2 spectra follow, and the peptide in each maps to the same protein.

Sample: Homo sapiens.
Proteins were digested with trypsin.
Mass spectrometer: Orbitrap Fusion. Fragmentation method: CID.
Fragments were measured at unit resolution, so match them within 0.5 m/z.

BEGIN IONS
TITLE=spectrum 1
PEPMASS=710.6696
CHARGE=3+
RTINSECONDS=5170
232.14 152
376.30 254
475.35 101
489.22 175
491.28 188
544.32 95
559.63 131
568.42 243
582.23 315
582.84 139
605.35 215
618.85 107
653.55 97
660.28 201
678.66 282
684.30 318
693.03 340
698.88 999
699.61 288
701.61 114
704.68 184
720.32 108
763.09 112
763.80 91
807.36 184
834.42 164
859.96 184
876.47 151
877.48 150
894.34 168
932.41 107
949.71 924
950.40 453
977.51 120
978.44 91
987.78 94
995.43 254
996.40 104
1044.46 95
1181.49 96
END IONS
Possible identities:
  (+229.16)-NGMQFSTWDNDNDK(+229.16) (99%)
Explained peaks:
y1: 376.30
y2: 491.28
y3: 605.35
y4: 720.32
y5: 834.42
y6²⁺: 475.35
y7²⁺: 568.42
y8²⁺: 618.85
b4: 660.28
b5: 807.36
b7: 995.43
b8: 1181.49
b11²⁺: 763.80
y6-NH3: 932.41
b6-H2O: 876.47
b7-H2O²⁺: 489.22
b8-H2O²⁺: 582.23
b6 or y13²⁺: 894.34
p-H2O³⁺: 704.68
b7 iso1: 996.40

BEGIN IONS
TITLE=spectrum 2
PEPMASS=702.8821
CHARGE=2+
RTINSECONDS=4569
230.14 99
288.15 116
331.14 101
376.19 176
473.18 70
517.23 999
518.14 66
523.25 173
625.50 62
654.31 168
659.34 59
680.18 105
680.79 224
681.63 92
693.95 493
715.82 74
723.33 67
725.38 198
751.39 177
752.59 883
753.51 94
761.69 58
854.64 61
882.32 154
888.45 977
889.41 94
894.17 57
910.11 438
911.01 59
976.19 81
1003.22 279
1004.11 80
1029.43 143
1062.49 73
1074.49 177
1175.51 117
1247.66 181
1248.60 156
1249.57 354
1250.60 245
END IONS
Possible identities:
  (+229.16)-TADYAMFK(+229.16) (99%)
Explained peaks:
y1: 376.19
y2: 523.25
y3: 654.31
y4: 725.38
y5: 888.45
y7: 1074.49
b1: 331.14
b3: 517.23
b4: 680.18
b5: 751.39
b6: 882.32
b7: 1029.43
a5: 723.33
p-H2O²⁺: 693.95
b3 iso1: 518.14
y5 iso1: 889.41

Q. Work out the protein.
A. Fibrinogen gamma chain (FGG, P02679).

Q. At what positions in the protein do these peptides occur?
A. TADYAMFK (285-292), NGMQFSTWDNDNDK (334-347).

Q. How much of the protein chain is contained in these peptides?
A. The coverage comes to 22 of 453 residues, or 5%.